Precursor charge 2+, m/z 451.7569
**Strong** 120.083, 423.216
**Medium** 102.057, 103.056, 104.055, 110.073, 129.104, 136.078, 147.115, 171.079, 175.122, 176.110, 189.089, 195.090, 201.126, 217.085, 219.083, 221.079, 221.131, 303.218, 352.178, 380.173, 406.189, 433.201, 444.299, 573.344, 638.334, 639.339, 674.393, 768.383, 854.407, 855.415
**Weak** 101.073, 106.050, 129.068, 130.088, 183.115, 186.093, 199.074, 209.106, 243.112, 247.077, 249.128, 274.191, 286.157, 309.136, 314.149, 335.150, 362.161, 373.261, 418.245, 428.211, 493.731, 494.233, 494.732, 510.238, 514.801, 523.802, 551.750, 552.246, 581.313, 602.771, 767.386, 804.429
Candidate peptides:
1. EVTEAVVR (confidence 0.90)
PTMs: none | Calculated monoisotopic mass: 901.4869 Da | Bond coverage: 6 of 7 | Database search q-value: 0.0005
Peak annotations: 102.057 is a1, 175.122 is y1, 201.126 is a2, 274.191 is y2, 373.261 is y3, 444.299 is y4, 573.344 is y5, 674.393 is y6
Probably mixed in: FTDMSEGYDRK/3 at m/z 450.21, with 147.115 is y1, 249.128 is b2, 303.218 is y2, 418.245 is y3, 581.313 is y4, 638.334 is y5, 854.407 is y7

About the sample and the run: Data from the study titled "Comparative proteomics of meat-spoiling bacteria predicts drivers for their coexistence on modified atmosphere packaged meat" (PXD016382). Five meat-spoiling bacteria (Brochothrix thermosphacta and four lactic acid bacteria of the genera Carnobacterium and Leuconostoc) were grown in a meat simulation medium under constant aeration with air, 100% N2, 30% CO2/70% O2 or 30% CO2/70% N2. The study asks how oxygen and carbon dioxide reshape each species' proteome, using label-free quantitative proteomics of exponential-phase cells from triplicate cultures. Sample conditions: material: bacterial cells; medium: meat simulation medium; time: exponential growth phase. For digestion, trypsin was used. The fragmentation method was HCD, and the measurements were made on Q Exactive HF-X.